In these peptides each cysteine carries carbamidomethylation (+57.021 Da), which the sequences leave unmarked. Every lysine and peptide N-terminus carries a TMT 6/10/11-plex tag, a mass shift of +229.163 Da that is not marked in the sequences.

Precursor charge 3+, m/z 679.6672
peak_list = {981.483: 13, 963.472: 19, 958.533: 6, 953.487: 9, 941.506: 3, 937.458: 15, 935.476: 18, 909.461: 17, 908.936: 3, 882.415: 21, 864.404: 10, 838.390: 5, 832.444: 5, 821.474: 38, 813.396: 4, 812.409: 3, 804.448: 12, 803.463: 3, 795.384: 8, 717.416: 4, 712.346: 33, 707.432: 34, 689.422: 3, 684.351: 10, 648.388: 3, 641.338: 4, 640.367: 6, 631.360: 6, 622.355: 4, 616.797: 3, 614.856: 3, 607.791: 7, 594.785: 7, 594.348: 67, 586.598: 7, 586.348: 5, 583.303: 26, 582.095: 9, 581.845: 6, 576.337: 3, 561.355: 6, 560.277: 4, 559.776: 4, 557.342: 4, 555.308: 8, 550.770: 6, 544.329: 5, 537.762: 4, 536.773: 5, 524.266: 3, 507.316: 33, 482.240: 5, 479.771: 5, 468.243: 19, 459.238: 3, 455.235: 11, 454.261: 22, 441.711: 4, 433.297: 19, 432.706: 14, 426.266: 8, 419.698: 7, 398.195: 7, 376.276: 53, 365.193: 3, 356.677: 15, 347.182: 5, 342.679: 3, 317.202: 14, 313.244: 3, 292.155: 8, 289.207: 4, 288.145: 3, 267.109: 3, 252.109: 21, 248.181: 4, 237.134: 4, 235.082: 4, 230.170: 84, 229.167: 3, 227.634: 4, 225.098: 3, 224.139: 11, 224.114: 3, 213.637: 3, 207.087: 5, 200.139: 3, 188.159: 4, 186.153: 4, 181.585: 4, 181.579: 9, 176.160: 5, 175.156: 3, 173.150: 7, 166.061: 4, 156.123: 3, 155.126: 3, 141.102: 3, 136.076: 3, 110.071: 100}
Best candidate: SHEETS(+79.97)VHNLSMK
Chance of being right: 0.55
Lower-ranked matches: SHEET(+79.97)SVHNLSMK - 0.45
The doubt is over which residue is modified.
Protein match: Uncharacterized protein (PF3D7_1014900, Q8IJP6) | Protein positions: 132-144
Annotation, assuming the first: 110.071 [immonium H] | 224.114 [HN-CO internal] | 227.634 [b2^2] | 230.170 [intact tag] | 237.134 [VH internal] | 252.109 [HN internal] | 267.109 [HE internal] | 289.207 [a1] | 292.155 [b3^2] | 317.202 [b1] | 356.677 [b4^2] | 365.193 [HNL internal] | 376.276 [y1] | 398.195 [b5-H2O^2] | 426.266 [a2] | 441.711 [b6-H3PO4^2] | 454.261 [b2] | 479.771 [y6^2] | 507.316 [y2] | 555.308 [a3] | 559.776 [b8-H3PO4^2] | 560.277 [b8-H3PO4^2 iso1] | 576.337 [y3-H2O] | 583.303 [b3] | 594.348 [y3] | 616.797 [b9-H3PO4^2] | 684.351 [a4] | 689.422 [y4-H2O] | 707.432 [y4] | 712.346 [b4] | 795.384 [b5-H2O] | 803.463 [y5-H2O] | 804.448 [y5-NH3] | 813.396 [b5] | 821.474 [y5] | 882.415 [b6-H3PO4] | 941.506 [y6-NH3] | 958.533 [y6] | 981.483 [b7-H3PO4]

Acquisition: The sample originates from Plasmodium falciparum 3D7. Sample conditions: strain: 3D7 DiCre PP7-HA:loxP; material: schizonts (saponin-lysed parasite pellet); medium: RPMI 1640 with Albumax II in human erythrocytes; extract: SMOAC phosphopeptide enrichment, basic reversed-phase fractionation; tmt channels: vehicle (DMSO) vs rapamycin-induced PP7 disruption, 5 each; fraction: fraction 4. Enzyme: trypsin. Precursors were fragmented using HCD; instrument: Orbitrap Eclipse.